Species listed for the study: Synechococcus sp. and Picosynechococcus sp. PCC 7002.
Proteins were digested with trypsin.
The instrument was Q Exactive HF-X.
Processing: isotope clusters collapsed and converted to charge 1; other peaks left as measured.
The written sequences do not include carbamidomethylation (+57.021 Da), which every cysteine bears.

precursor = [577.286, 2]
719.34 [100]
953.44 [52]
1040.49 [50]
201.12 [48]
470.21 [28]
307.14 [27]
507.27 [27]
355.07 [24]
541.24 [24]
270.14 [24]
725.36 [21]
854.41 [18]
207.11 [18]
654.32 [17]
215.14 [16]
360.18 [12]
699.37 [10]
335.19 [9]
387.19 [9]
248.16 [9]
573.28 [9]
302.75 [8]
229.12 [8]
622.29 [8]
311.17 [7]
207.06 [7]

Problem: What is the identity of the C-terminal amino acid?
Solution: Residue: arginine (R).

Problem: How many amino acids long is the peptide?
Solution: Its length is 10 residues.

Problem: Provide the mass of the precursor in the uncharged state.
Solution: 1152.557 Da = 2 × (m/z − 1.00728).

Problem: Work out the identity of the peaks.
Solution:
- 507.27: y4+
- 622.29: y5+
- 719.34: y6+
- 360.18: y6++
- 953.44: y8+
- 1040.49: y9+
- 201.12: b2+
- 270.14: b3-H2O+

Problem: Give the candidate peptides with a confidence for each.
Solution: ISSFPDNFAR (confidence 99%)